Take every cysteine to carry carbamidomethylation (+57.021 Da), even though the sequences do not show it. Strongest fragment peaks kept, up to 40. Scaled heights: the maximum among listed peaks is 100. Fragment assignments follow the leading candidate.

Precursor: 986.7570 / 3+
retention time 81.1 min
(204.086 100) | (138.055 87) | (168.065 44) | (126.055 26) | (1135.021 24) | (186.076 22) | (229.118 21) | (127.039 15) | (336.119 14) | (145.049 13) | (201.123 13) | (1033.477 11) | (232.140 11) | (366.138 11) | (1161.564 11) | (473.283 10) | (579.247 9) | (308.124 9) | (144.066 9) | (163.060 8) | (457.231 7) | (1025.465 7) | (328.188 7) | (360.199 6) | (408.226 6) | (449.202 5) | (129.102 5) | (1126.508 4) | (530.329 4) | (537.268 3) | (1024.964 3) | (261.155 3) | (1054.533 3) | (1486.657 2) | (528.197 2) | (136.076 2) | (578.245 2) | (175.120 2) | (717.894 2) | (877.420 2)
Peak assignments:
y1 175.120
y2 232.140
y3 360.199
y4 473.283
y10 1054.533
b2 229.118
b3 328.188
b4 457.231
a2 201.123
oxonium HexNAc fragment 138.055
oxonium HexNAc fragment 144.066
oxonium HexNAc-2H2O 168.065
oxonium HexNAc-H2O 186.076
oxonium HexNAc 204.086
oxonium HexHexNAc 366.138
oxonium Hex2HexNAc 528.197
Y0++ 1033.477
Y1++ 1135.021
Y immonium 136.076
Best match: DIVEYYNDSNGSHVLQGR and an N-glycan of composition HexNAc2Hex3 (+892.317 Da), position not fixed by the fragments (confidence 0.90)
Measured neutral mass: 2957.249 Da

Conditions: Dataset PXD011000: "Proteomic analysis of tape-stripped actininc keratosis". Organism: Homo sapiens. The peptides result from digestion with trypsin. The instrument was Q Exactive, and the fragmentation method was HCD.